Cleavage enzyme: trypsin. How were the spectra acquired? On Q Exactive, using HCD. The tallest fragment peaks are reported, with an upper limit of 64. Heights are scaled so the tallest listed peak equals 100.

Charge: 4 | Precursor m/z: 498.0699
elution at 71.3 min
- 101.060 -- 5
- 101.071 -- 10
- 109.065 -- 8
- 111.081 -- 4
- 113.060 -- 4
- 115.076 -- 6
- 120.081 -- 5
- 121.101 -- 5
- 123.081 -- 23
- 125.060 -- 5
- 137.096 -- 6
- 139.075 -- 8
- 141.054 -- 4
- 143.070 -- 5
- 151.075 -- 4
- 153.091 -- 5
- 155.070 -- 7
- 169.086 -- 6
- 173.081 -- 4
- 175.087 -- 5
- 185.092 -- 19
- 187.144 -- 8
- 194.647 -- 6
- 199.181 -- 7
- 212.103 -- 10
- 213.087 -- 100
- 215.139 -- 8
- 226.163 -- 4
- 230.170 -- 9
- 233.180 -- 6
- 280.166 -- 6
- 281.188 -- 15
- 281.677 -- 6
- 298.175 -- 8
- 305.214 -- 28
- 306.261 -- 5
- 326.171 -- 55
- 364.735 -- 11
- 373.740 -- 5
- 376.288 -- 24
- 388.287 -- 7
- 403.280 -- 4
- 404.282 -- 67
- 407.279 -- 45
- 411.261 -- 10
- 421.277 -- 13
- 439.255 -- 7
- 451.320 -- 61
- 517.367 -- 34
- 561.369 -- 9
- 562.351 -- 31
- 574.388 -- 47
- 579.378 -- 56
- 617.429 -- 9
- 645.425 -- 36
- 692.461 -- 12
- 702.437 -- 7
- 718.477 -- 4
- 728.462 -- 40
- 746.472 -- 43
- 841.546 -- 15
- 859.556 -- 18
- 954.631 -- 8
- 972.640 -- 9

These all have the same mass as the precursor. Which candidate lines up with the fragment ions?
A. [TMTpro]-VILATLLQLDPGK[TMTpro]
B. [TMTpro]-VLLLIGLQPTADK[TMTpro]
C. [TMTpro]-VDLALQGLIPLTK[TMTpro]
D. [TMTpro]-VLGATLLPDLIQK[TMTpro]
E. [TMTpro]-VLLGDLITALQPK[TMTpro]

D

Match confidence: very strong
What each peak is: 101.071 (immonium Q) | 185.092 (int(PD-CO)) | 187.144 (int(TL-CO)) | 213.087 (int(PD)) | 215.139 (int(TL)) | 226.163 (y1²⁺) | 281.677 (y2-NH3²⁺) | 305.214 (cleaved tag) | 326.171 (int(LPD)) | 376.288 (a1) | 403.280 (y4²⁺) | 404.282 (b1) | 439.255 (int(LLPD)) | 451.320 (y1) | 517.367 (b2) | 561.369 (y2-H2O) | 562.351 (y2-NH3) | 574.388 (b3) | 579.378 (y2) | 617.429 (a4) | 645.425 (b4) | 692.461 (y3) | 718.477 (a5) | 728.462 (b5-H2O) | 746.472 (b5) | 841.546 (b6-H2O) | 859.556 (b6) | 954.631 (b7-H2O) | 972.640 (b7)